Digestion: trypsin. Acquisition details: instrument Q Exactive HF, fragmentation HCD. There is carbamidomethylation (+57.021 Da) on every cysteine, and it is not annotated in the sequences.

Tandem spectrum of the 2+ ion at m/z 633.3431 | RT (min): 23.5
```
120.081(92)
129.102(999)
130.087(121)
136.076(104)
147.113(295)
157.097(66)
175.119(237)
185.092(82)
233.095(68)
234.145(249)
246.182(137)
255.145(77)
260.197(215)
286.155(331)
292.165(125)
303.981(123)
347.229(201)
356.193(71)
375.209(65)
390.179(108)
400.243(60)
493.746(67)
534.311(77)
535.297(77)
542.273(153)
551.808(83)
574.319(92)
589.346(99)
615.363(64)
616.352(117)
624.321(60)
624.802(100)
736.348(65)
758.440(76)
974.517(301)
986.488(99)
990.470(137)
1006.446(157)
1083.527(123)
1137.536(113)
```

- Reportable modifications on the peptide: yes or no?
  Negative.

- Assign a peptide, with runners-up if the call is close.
  1. YKSEALGVGDVK, probability 99%

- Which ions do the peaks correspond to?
    129.102 y1-H2O
  130.087 y1-NH3
  136.076 imm Y
  147.113 y1
  246.182 y2
  292.165 b2
  551.808 y11 2+
  574.319 y6
  758.440 y8
  974.517 y10

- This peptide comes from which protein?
  Testin (TES, Q9UGI8), residues 182 to 193.